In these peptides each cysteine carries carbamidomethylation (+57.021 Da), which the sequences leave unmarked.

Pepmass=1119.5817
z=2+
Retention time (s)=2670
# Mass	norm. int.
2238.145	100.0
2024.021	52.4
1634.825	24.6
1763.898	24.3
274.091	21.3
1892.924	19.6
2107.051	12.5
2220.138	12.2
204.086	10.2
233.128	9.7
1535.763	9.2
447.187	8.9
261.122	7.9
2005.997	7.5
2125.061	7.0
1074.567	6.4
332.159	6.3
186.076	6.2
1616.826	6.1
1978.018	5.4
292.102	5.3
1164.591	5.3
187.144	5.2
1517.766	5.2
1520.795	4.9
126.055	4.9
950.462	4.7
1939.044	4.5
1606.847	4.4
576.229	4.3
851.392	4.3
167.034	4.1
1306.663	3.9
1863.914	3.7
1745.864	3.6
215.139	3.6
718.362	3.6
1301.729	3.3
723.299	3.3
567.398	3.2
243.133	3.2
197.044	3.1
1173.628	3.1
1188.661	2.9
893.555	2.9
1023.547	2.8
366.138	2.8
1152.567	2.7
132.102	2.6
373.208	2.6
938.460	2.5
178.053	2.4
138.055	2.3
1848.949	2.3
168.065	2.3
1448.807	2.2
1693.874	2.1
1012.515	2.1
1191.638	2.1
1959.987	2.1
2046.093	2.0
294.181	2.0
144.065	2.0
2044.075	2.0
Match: LTPYADEFKVKIDQTVEEL
Reliability: confident
Elemental formula: C102H160N22O34; Theoretical neutral mass: 2237.1467 Da; Explained intensity: 57%; Bonds covered: 11 of 18; Taxon: Homo sapiens; Precursor neutral mass: 2237.149 Da
Annotated peaks:
y1	132.10
a2	187.14
b2	215.14
y2-H2O	243.13
b3-H2O	294.18
PYA internal	332.16
PYAD internal	447.19
PYADE internal	576.23
y6	718.36
PYADEF internal	723.30
y17(2+)	1012.52
y9	1074.57
b10	1164.59
y10	1173.63
y11	1301.73
y12	1448.81
b13	1520.80
y15	1763.90
b16	1848.95
b17-H2O	1959.99
b17	1978.02
y17-H2O	2006.00
y17	2024.02
b18	2107.05
y18	2125.06
prec	2238.15

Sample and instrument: The sample originates from Homo sapiens. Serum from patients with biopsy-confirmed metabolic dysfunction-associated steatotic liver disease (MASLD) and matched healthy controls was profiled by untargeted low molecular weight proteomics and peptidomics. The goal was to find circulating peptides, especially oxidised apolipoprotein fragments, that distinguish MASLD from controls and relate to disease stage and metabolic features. The sample: material: serum. Protease treatment was omitted before the peptides were measured. Instrument of acquisition: Q Exactive.